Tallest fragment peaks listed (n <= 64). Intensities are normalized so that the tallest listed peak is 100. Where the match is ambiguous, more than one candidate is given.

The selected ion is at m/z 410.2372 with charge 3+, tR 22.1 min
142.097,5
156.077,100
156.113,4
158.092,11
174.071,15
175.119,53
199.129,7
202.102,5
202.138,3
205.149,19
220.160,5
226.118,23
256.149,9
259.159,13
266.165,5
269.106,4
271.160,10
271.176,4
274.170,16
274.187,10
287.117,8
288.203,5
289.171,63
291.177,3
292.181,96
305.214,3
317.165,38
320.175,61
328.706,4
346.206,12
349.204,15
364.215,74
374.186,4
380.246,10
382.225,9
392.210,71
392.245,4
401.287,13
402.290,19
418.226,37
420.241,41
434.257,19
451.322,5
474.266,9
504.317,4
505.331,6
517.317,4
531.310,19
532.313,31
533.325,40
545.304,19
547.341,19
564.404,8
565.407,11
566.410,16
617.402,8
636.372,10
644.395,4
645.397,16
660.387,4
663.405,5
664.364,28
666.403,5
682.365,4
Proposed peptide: (tmtpro)-ELHAAEVR [0.90]
Mods: a TMTpro tag on the N-terminus | Theoretical neutral mass: 1227.6896 Da | Precursor mass error: +0.1 ppm | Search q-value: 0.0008 | Order not shown by the fragments: A5-E6
Annotation: 158.092 -> y1-NH3; 175.119 -> y1; 274.187 -> y2; 305.214 -> intact tag; 434.257 -> b1; 474.266 -> y4; 545.304 -> y5; 547.341 -> b2; 682.365 -> y6

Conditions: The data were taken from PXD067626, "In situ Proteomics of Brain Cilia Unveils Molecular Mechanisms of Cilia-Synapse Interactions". Taxon: Mus musculus. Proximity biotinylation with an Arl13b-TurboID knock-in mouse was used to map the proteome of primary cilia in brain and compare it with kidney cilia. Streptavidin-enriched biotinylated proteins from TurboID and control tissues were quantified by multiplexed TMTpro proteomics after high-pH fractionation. Experimental condition: extract: streptavidin-enriched biotinylated proteins; fraction: fraction 2. For digestion, trypsin was used. MS/MS fragmentation: HCD.